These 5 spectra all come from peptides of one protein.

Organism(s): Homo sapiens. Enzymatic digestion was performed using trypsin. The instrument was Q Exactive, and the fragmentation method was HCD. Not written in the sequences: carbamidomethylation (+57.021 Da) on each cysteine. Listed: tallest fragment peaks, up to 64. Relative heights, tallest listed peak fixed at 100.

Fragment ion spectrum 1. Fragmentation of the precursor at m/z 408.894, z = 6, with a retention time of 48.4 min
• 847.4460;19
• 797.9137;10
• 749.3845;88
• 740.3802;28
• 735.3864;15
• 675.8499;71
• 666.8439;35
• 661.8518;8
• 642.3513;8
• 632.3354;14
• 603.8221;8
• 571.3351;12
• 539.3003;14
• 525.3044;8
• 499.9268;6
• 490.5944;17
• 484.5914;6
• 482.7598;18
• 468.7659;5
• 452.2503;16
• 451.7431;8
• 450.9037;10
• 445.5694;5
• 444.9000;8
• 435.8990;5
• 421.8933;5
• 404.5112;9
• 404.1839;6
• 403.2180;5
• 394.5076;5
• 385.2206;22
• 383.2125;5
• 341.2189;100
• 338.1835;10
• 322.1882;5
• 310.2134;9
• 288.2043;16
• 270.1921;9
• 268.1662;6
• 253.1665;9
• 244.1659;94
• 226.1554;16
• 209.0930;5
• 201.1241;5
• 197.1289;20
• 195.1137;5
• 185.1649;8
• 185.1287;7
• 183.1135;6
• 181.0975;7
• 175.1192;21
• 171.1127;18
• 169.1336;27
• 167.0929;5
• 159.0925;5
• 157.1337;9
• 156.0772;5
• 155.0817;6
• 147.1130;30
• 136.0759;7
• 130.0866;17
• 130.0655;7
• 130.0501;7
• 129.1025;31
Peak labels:
  147.11 y1 +K
  244.17 y2 +P
  341.22 y3 +P
  171.11 y3^2+
  642.35 y6 +ATE
  270.19 b2 +LR
  385.22 b3 +D
  482.76 b7^2+
  539.30 b8^2+ +L
  603.82 b9^2+ +E
  632.34 b10^2+ +G
  421.89 b10^3+
  675.85 b11^2+ +S
  450.90 b11^3+
  749.38 b12^2+ +F
  499.93 b12^3+
  797.91 b13^2+ +P
  847.45 b14^2+ +V
  129.10 y1-H2O
  130.09 y1-NH3
  226.16 y2-H2O
  452.25 y4-H2O
  253.17 b2-NH3
  666.84 b11-H2O^2+
  740.38 b12-H2O^2+
  157.13 int LA-CO
  169.13 int PV-CO
  185.13 int LA
  195.11 int PP
  197.13 int PV
  310.21 int PVL
  159.09 W immonium
Peptide candidates:
1. LRDKQWHLEGSFPVLATEPPK | 99%

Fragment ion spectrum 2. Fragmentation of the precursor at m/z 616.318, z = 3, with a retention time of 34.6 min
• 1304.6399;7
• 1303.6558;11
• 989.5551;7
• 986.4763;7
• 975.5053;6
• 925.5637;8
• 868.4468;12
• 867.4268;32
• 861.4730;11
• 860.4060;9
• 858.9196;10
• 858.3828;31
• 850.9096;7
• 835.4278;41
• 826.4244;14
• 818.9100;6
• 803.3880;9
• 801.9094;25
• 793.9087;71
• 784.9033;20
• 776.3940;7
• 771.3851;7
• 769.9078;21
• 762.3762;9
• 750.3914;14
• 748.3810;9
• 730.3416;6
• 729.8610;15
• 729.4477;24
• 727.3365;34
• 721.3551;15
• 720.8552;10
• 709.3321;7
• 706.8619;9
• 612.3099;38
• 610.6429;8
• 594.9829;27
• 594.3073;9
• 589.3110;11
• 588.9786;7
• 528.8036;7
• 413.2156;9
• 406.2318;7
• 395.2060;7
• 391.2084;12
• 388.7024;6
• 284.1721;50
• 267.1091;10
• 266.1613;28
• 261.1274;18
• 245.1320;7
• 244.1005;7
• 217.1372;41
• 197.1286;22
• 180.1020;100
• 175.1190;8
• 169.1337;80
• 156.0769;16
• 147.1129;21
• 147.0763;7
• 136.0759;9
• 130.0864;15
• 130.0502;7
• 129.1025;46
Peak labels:
  147.11 y1 +K
  284.17 y2 +H
  413.22 y3 +E
  612.31 y5 +AQ
  727.34 y6 +D
  858.38 y7 +M
  986.48 y8 +K
  750.39 y12^2+
  793.91 y13^2+ +S
  867.43 y14^2+ +M(+15.99)
  261.13 b2 +LM(+15.99)
  748.38 b6
  861.47 b7 +I
  989.56 b8 +K
  850.91 b14^2+
  129.10 y1-H2O
  130.09 y1-NH3
  266.16 y2-H2O
  395.21 y3-H2O
  594.31 y5-H2O
  709.33 y6-H2O
  784.90 y13-H2O^2+
  835.43 y14-CH4SO^2+
  858.92 y14-NH3^2+
  197.13 b2-CH4SO
  925.56 b8-CH4SO
  594.98 parent-CH4SO^3+
  610.64 parent-NH3^3+
  391.21 int SFR
Peptide candidates:
1. LM(+15.99)SFRPIKMDAQEHK | 99%

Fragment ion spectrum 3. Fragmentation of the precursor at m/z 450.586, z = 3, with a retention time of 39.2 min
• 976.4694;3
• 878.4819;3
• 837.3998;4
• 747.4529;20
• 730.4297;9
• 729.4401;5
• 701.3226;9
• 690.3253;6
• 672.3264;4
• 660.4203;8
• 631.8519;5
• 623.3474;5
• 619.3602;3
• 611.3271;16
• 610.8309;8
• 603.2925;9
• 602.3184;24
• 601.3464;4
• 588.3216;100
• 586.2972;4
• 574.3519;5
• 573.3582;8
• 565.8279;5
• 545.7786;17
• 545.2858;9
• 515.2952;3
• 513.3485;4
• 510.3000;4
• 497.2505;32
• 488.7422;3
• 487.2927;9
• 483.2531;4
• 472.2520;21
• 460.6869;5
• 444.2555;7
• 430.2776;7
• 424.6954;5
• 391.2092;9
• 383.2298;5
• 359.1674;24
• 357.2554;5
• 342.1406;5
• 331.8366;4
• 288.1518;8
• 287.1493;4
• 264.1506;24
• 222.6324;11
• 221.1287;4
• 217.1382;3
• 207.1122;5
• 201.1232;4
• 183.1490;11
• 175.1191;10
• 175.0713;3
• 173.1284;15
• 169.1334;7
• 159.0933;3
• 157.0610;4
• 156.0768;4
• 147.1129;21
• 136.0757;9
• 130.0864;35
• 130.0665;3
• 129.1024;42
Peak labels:
  147.11 y1 +K
  513.35 y4 +RPI
  660.42 y5 +F
  747.45 y6 +S
  383.23 y9^3+ +RLM
  631.85 y10^2+ +D
  359.17 b3 +SDR
  472.25 b4 +L
  603.29 b5 +M
  690.33 b6 +S
  837.40 b7 +F
  497.25 b8^2+ +R
  545.78 b9^2+ +P
  602.32 b10^2+ +I
  129.10 y1-H2O
  130.09 y1-NH3
  729.44 y6-H2O
  730.43 y6-NH3
  565.83 y9-NH3^2+
  623.35 y10-NH3^2+
  342.14 b3-NH3
  976.47 b8-NH3
  488.74 b8-NH3^2+
  175.07 a2
  444.26 a4
  391.21 int SFR
Peptide candidates:
1. SDRLMSFRPIK | 99%

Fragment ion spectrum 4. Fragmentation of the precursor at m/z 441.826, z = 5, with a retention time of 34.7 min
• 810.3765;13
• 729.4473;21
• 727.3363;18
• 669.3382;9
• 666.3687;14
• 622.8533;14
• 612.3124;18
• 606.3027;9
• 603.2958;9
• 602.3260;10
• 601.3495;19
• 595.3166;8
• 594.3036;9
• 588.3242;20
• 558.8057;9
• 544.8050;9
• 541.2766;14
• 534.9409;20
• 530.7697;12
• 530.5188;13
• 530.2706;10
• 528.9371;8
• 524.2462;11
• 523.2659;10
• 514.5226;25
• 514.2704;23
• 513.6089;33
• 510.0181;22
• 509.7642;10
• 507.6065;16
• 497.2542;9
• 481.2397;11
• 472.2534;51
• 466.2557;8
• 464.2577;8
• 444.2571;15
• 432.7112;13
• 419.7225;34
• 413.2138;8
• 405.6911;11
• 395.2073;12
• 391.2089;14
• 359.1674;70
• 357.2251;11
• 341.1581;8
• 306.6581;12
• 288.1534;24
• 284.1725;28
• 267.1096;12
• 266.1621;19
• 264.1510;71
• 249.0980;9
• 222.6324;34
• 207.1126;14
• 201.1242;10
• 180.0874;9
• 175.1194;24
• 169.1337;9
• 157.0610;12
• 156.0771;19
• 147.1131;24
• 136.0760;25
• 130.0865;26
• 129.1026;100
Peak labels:
  147.11 y1 +K
  284.17 y2 +H
  413.21 y3 +E
  207.11 y3^2+
  541.28 y4 +Q
  612.31 y5 +A
  306.66 y5^2+
  727.34 y6 +D
  534.94 y13^3+
  359.17 b3 +SDR
  180.09 b3^2+
  472.25 b4 +L
  603.30 b5 +M
  497.25 b8^2+ +SFR
  602.33 b10^2+ +PI
  666.37 b11^2+ +K
  129.10 y1-H2O
  130.09 y1-NH3
  266.16 y2-H2O
  395.21 y3-H2O
  523.27 y4-H2O
  524.25 y4-NH3
  594.30 y5-H2O
  810.38 y7-CH4SO
  341.16 b3-H2O
  444.26 a4
  391.21 int SFR
Peptide candidates:
1. SDRLMSFRPIKM(+15.99)DAQEHK | 99%

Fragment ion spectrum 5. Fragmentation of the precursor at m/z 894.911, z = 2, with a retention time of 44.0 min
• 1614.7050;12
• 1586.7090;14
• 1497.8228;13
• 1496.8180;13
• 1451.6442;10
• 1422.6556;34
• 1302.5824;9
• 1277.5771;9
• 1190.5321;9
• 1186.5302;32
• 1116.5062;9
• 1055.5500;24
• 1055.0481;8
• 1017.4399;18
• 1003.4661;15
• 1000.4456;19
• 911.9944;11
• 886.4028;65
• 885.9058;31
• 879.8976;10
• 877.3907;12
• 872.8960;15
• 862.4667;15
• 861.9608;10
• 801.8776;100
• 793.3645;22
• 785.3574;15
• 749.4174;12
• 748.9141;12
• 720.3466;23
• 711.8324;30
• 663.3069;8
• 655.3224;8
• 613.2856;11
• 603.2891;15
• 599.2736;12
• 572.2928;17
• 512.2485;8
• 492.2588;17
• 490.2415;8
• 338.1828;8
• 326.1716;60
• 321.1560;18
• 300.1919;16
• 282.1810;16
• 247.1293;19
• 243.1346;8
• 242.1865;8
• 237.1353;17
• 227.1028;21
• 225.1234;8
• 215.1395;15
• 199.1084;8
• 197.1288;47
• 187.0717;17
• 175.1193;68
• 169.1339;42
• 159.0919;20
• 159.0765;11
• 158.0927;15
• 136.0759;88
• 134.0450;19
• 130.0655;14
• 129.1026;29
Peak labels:
  175.12 y1 +R
  338.18 y2 +Y
  512.25 y4 +SS
  599.27 y5 +S
  785.36 y6 +W
  886.40 y7 +T
  1000.45 y8 +N
  1186.53 y9 +W
  720.35 y11^2+ +PR
  801.88 y12^2+ +Y
  187.07 b2 +GE
  603.29 b5 +YPR
  1190.53 b9
  1277.58 b10 +S
  1451.64 b12 +SS
  1614.71 b13 +Y
  158.09 y1-NH3
  321.16 y2-NH3
  663.31 y10-NH3^2+
  1422.66 y11-NH3
  711.83 y11-NH3^2+
  793.36 y12-NH3^2+
  159.08 a2
  1586.71 a13
  885.91 parent-H2O^2+
  136.08 Y immonium
  159.09 W immonium
Peptide candidates:
1. GEYPRWNTWSSSYR | 99%

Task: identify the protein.
Beta-crystallin B1 (CRYBB1, P53674).

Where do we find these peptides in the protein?
GEYPRWNTWSSSYR (119-132), SDRLMSFRPIK (133-143), SDRLMSFRPIKMDAQEHK (133-150), LMSFRPIKMDAQEHK (136-150), LRDKQWHLEGSFPVLATEPPK (232-252).

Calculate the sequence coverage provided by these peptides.
The peptides cover 53 of the 252 residues, i.e. 21%.